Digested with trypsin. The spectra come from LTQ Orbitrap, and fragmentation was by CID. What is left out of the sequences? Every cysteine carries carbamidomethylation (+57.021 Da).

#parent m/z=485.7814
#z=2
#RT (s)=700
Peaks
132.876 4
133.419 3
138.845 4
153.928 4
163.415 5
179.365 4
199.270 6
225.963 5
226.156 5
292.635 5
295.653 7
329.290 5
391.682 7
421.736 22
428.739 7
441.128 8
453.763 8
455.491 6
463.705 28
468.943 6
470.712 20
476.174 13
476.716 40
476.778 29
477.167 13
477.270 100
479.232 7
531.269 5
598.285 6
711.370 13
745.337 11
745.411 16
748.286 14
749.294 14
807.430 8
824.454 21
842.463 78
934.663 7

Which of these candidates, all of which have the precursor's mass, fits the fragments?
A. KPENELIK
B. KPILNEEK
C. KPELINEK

KPENELIK, choice A.

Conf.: secure
Fragment ions: 745.411 (y6+) | 842.463 (y7+) | 421.736 (y7++) | 226.156 (b2+) | 598.285 (b5+) | 711.370 (b6+) | 824.454 (b7+) | 807.430 (b7-NH3+) | 476.778 (parent-H2O++) | 477.270 (parent-NH3++)